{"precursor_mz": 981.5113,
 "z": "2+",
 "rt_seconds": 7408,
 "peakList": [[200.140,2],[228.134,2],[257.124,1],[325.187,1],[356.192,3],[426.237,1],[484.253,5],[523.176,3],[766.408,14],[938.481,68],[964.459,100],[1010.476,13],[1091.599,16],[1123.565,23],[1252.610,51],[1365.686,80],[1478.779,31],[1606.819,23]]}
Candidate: NIQQIIEIEDTFETLR
ID confidence: 99%
Modified residues: none; Calculated monoisotopic mass: 1961.0106 Da; Share of listed intensity explained: 57%; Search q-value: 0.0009; Protein: Transforming growth factor-beta-induced protein ig-h3 (TGFBI, Q15582); Organism: Homo sapiens; Precursor neutral mass: 1961.008 Da; Order taken from the database: N1-I2, E9-D10, T11-R16
Peak assignments: 200.140 -> a2; 228.134 -> b2; 257.124 -> internal QQ; 356.192 -> b3; 484.253 -> b4; 766.408 -> y6; 1010.476 -> y8; 1123.565 -> y9; 1252.610 -> y10; 1365.686 -> y11; 1478.779 -> y12; 1606.819 -> y13

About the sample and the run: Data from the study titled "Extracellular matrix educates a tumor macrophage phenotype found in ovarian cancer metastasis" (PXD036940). The sample originates from Homo sapiens. Sample conditions: clinical group: ovarian cancer metastasis; extract: ECM enrichment, urea solubilization, trypsin digest. The proteins were cleaved with trypsin. Instrument for these spectra: Q Exactive.